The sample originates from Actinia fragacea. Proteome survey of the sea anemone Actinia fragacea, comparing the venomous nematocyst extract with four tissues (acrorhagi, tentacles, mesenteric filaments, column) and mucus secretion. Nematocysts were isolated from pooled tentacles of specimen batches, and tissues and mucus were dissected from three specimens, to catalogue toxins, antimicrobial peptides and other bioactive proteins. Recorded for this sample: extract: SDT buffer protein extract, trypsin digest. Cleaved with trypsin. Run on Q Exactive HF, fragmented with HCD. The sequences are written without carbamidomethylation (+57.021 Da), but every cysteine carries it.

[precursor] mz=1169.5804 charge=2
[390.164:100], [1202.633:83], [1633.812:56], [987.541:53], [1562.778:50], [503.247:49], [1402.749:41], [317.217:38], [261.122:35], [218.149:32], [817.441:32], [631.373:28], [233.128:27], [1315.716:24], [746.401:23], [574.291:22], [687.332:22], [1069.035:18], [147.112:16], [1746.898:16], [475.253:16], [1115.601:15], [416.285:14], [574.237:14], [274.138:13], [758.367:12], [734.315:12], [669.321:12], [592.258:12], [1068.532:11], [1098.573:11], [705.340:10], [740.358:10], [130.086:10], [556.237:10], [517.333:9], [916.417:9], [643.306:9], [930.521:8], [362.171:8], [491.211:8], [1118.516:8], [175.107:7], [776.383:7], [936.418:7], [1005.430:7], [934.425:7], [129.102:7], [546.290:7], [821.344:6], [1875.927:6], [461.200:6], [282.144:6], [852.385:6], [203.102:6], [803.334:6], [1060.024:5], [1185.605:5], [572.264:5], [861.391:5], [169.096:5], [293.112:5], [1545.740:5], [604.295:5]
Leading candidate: TTPYEIACSISQGLADNTVVAK
Posterior probability: 0.99
Mods: only the fixed ones
Calculated monoisotopic mass: 2337.1522 Da
Explained intensity: 85%
Bond coverage: 19 of 21
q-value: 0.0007
Interpreted peaks:
| m/z | ion |
|---|---|
| 390.16 | int(PYE) |
| 1202.63 | y12 |
| 1633.81 | y16 |
| 987.54 | y10 |
| 1562.78 | y15 |
| 503.25 | int(PYEI) |
| 1402.75 | y14 |
| 317.22 | y3 |
| 261.12 | int(PY) |
| 218.15 | y2 |
| 817.44 | y8 |
| 631.37 | y6 |
| 233.13 | int(PY-CO) |
| 1315.72 | y13 |
| 746.40 | y7 |
| 687.33 | b6-H2O |
| 1069.04 | y20^2+ 13C |
| 147.11 | y1 |
| 1746.90 | y17 |
| 1115.60 | y11 |
| 416.29 | y4 |
| 758.37 | b7-H2O |
| 734.32 | int(PYEIAC) |
| 592.26 | b5 |
| 1068.53 | y20^2+ |
| 1098.57 | y11-NH3 |
| 705.34 | b6 |
| 130.09 | y1-NH3 |
| 517.33 | y5 |
| 930.52 | y9 |
| 362.17 | int(TPY) |
| 491.21 | int(TPYE) |
| 1118.52 | b10-H2O |
| 175.11 | a2 |
| 776.38 | b7 |
| 936.42 | b8 |
| 1005.43 | b9-H2O |
| 129.10 | y1-H2O |
| 1875.93 | y18 |
| 282.14 | b3-H2O |
| 203.10 | b2 |
| 1060.02 | y20-NH3^2+ |
| 1185.61 | y12-NH3 |
| 293.11 | int(YE) |
| 1545.74 | y15-NH3 |